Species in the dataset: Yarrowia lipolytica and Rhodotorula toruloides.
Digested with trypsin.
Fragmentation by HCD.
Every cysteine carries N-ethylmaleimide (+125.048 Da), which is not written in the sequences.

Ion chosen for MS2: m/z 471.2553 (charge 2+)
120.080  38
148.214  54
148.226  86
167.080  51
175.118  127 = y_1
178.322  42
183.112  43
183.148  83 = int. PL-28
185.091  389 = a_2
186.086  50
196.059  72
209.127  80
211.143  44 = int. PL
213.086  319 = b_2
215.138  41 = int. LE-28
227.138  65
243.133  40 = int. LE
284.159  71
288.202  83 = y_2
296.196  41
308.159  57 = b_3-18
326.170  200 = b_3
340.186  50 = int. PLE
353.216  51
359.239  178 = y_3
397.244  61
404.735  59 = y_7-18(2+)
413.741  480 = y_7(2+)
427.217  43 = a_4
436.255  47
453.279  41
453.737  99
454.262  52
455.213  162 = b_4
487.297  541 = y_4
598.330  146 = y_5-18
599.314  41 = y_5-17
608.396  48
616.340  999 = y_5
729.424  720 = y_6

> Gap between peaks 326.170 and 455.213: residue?
It works out to 129.043, which fits glutamate (E) (residue mass 129.043).

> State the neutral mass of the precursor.
940.496 Da, where the mass equals 2 times (m/z − 1.00728).

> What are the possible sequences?
DPLEQALR (0.99)

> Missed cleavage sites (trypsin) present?
No.

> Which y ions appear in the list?
y1, y2, y3, y4, y5, y6 and y7.

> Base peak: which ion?
m/z 616.340 = y_5; the last 5 residues (EQALR), charge 1+.

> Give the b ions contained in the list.
b2, b3 and b4.